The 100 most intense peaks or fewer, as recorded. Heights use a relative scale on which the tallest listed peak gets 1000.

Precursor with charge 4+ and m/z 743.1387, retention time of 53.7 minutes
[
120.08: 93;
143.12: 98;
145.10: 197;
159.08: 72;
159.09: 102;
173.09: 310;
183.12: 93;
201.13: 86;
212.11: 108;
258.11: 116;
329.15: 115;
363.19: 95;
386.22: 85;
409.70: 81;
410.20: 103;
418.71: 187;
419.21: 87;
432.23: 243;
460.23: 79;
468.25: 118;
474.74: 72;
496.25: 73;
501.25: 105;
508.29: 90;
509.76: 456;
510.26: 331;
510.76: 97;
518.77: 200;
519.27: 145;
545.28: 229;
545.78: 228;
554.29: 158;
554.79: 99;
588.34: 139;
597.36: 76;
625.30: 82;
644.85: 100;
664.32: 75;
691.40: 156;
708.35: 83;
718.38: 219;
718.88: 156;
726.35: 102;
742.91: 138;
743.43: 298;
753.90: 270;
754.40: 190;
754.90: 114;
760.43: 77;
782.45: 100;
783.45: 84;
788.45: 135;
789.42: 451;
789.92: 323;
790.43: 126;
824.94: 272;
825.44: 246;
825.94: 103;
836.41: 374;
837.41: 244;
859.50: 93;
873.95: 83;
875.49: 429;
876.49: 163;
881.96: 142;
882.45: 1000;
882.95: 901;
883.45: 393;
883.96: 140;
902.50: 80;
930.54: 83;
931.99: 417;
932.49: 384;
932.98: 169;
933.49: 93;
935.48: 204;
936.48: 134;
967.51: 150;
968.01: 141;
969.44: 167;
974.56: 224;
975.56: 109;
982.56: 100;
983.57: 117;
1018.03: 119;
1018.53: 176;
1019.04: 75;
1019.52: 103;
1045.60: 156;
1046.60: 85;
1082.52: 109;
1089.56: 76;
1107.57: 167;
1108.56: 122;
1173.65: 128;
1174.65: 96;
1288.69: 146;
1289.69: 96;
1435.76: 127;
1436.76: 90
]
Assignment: ATGGVHNAQVTAVN[+0.9840]AAAFDQAVSSLRPMGK, 98%
Mods: deamidation on N14
Mass error: +14.5 ppm
Cleavages seen: 19 of 29
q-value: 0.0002
Observed mass: 2968.526 Da
Assigned peaks: [(882.45, "y(17)++"), (882.95, "y(17)++ isotope"), (509.76, "b(11)-H2O++"), (789.42, "y(15)++"), (875.49, "y(8)+"), (931.99, "y(18)++"), (883.45, "y(17)++ 2nd isotope"), (932.49, "y(18)++ isotope"), (836.41, "b(9)+"), (789.92, "y(15)++ isotope"), (173.09, "b(2)+"), (824.94, "y(16)++"), (753.90, "y(14)++"), (825.44, "y(16)++ isotope"), (432.23, "y(4)+"), (545.28, "b(12)-H2O++"), (545.78, "b(12)-H2O++ isotope"), (974.56, "y(9)+"), (718.38, "y(13)++"), (935.48, "b(10)+"), (518.77, "b(11)++"), (145.10, "a(2)+"), (754.40, "y(14)++ isotope"), (418.71, "b(9)++"), (1018.53, "b(11)-H2O+"), (1107.57, "b(12)+"), (876.49, "y(8)+ isotope"), (554.29, "b(12)++"), (1045.60, "y(10)+"), (718.88, "y(13)++ isotope"), (967.51, "y(19)++"), (1288.69, "y(12)+"), (519.27, "b(11)++ isotope"), (968.01, "y(19)++ isotope"), (883.96, "y(17)++ 3rd isotope"), (588.34, "y(5)+"), (788.45, "y(7)+"), (936.48, "b(10)+ isotope"), (1173.65, "y(11)+"), (1435.76, "y(13)+"), (1018.03, "y(20)++"), (468.25, "b(10)++"), (258.11, "internal N[+0.9840]AA"), (329.15, "internal N[+0.9840]AAA"), (754.90, "y(14)++ 2nd isotope"), (975.56, "y(9)+ isotope"), (212.11, "b(3)-H2O+"), (825.94, "y(16)++ 2nd isotope"), (644.85, "y(12)++"), (554.79, "b(12)++ isotope"), (1174.65, "y(11)+ isotope"), (1289.69, "y(12)+ isotope"), (120.08, "imm F"), (183.12, "internal VT-H2O"), (1436.76, "y(13)+ isotope"), (419.21, "b(9)++ isotope"), (201.13, "internal VT"), (1046.60, "y(10)+ isotope"), (386.22, "y(7)-NH3++"), (708.35, "b(8)+"), (873.95, "y(17)-NH3++"), (409.70, "b(9)-H2O++"), (1089.56, "b(12)-H2O+"), (159.08, "internal TG")]

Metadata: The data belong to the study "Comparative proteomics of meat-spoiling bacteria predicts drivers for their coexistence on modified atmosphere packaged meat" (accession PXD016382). Sample conditions: material: bacterial cells; medium: meat simulation medium; time: exponential growth phase. Protease: trypsin. Mass spectrometer: Q Exactive HF-X. Fragmentation method: HCD.